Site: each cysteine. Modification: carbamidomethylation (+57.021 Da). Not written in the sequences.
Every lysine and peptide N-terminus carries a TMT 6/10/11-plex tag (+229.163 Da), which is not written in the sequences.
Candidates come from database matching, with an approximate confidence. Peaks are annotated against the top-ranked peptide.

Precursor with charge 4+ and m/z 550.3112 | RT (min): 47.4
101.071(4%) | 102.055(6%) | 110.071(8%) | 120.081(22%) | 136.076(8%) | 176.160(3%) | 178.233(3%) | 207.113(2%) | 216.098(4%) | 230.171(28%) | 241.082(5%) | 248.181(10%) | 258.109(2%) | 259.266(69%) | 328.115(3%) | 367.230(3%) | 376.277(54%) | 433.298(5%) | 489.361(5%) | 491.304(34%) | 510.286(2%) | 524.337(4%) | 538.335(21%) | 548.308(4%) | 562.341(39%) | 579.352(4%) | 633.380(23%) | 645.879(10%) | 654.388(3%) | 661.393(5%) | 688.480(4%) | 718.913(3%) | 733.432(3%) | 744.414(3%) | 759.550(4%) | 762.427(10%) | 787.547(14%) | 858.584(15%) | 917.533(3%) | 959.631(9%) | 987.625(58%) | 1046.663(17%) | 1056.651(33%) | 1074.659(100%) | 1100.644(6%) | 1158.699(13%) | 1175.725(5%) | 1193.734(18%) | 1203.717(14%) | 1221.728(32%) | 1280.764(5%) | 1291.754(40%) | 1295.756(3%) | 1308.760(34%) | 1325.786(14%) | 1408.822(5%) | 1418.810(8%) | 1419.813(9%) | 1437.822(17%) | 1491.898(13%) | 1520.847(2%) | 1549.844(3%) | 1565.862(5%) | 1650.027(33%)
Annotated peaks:
1074.659,b6
987.625,b5
376.277,y1
562.341,y3
1308.760,b8
491.304,y2
1056.651,b6-18
1221.728,b7
230.171,tag ion
633.380,y4
120.081,immonium F
1193.734,a7
1046.663,a6
858.584,b4
787.547,b3
1203.717,b7-18
645.879,b8-18^2+
762.427,y5
959.631,a5
1419.813,b9-18 isotope
1418.810,b9-18
102.055,immonium E
1280.764,a8
1565.862,b10
759.550,a3
101.071,immonium Q
216.098,int(SQ)
688.480,b2
718.913,b9^2+
744.414,y5-18
258.109,int(QE)
Best hit: KTVAESFSQEAADK, very strong
PTMs: only the fixed ones | Formula: C88[13C]12H163N20[15N]3O31 | Calculated mass: 2197.2199 Da | Precursor mass error: -1.9 ppm | Intensity explained: 66% | Protein match: Triosephosphate isomerase (tpiA, P27876) | Protein positions: 192-205 | Protein's organism: Bacillus subtilis | Precursor neutral mass: 2197.216 Da | Order not shown by the fragments: K1-T2

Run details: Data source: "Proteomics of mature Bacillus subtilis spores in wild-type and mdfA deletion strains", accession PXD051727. The sample was prepared from Bacillus subtilis PY79. Digestion protease: trypsin. The experiment used Orbitrap Fusion as its mass spectrometer.